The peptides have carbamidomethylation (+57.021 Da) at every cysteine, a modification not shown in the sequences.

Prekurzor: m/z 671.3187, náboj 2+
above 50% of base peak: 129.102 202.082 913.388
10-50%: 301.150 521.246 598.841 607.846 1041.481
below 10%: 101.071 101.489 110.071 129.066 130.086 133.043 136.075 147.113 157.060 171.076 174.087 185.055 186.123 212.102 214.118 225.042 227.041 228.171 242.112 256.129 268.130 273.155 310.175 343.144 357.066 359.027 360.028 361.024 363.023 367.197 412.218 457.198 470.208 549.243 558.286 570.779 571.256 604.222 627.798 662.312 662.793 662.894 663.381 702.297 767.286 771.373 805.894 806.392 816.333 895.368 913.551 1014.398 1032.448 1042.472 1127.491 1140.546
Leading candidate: SNVKPNMTCYK - confident, 99%
Calculated mass: 1340.6217 Da
Precursor error: +0.9 ppm
Intensity explained: 79%
Bonds covered: 10 of 10
Observed mass: 1340.623 Da
Order not shown by the fragments: none
Interpreted peaks:
ion	m/z
y7	913.388
b2	202.082
y1-H2O	129.102
y8	1041.481
y8++	521.246
b3	301.150
internal VK	228.171
Y immonium	136.075
y1	147.113
y3	470.208
y2	310.175
y4	571.256
y1-NH3	130.086
a3	273.155
y7-H2O	895.368
internal NV-CO	186.123
y6	816.333
b2-NH3	185.055
y9	1140.546
y5	702.297
b4-NH3	412.218
internal NV	214.118
C(cam) immonium	133.043
a2	174.087
parent-H2O++	662.312
internal PNMTC	604.222
y9++	570.779
internal PNMTCY	767.286
internal PNM	343.144
internal PN	212.102
b9	1032.448
y10++	627.798
y7++	457.198
b7	771.373

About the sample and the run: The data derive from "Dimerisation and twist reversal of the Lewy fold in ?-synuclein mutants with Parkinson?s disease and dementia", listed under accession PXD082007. The biological material was derived from Homo sapiens. Conditions of this sample: material: brain; extract: sarkosyl-insoluble fraction; method: label-free LC-MS/MS, Q Exactive Plus. Proteins were subjected to digestion with trypsin. Frag. method: HCD.